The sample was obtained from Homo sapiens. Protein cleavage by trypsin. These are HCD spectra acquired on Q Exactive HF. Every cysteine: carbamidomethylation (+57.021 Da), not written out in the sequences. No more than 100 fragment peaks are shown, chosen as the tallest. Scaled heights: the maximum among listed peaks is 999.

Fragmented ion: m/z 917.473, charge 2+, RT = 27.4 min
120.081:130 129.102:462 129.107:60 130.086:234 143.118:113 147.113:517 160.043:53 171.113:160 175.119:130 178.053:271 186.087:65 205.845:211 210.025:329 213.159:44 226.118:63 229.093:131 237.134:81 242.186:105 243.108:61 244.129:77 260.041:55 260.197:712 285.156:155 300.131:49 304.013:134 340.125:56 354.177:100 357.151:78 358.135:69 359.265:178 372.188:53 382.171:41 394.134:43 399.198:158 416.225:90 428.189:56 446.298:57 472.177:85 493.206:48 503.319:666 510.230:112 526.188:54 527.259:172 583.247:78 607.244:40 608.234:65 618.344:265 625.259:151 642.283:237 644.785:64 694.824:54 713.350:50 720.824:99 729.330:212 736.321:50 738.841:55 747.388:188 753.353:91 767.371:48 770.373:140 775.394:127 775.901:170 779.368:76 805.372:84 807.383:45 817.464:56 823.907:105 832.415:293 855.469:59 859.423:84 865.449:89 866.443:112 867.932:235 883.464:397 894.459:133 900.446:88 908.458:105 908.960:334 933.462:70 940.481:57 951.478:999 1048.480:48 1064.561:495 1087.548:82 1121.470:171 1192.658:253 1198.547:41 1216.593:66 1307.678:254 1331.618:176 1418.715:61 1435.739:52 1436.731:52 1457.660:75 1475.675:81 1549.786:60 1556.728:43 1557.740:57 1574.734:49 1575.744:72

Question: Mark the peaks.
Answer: 951.478 y9, 260.197 y2, 503.319 y5, 147.113 y1, 1064.561 y10, 129.102 y1-H2O, 883.464 b8, 908.960 p-NH3 2+, 832.415 y15 2+, 618.344 y6, 1307.678 y12, 1192.658 y11, 642.283 b6, 867.932 y16 2+, 130.086 y1-NH3, 729.330 b14-H2O 2+, 747.388 y7, 359.265 y3, 1331.618 b12, 527.259 b5, 775.901 y14 2+ iso1, 171.113 b2, 399.198 b4, 285.156 b3, 625.259 b6-NH3, 770.373 b7, 894.459 y8, 229.093 internal NN, 120.081 immonium F, 775.394 y14 2+, 143.118 a2, 866.443 b8-NH3, 510.230 b5-NH3, 242.186 y2-H2O, 908.458 p-H2O 2+, 823.907 y15-NH3 2+, 753.353 b7-NH3, 865.449 b8-H2O, 472.177 internal NNQD, 859.423 y16-NH3 2+, 1087.548 b10, 1475.675 b14, 357.151 internal NNQ, 244.129 internal DK, 779.368 b15-NH3 2+, 1457.660 b14-H2O, 1575.744 b15 iso1, 933.462 y9-H2O, 358.135 internal NQD, 1216.593 b11, 186.087 internal AN, 243.108 internal NQ, 1418.715 y13-NH3, 1549.786 y14, 855.469 a8, 1557.740 b15-H2O iso1, 446.298 y4, 940.481 b9, 428.189 internal ANNQ, 694.824 b13 2+, 372.188 internal QDK, 1436.731 y13 iso1, 1435.739 y13, 1574.734 b15, 300.131 internal ANN, 213.159 internal VL, 1556.728 b15-H2O, 382.171 b4-NH3

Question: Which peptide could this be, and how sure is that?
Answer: VANNQDKLGFEDGSVLK - secure

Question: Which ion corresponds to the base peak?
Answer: What appears at m/z 951.478 is y9, namely the last 9 residues (GFEDGSVLK), charge 1+.

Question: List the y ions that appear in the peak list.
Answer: y1, y2, y3, y4, y5, y6, y7, y8, y9, y10, y11, y12, y13, y14, y15 and y16.

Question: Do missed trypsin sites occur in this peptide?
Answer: n = 1; after K7.

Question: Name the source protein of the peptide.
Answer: Ubiquitin carboxyl-terminal hydrolase isozyme L1 (UCHL1, P09936), residues 99 to 115.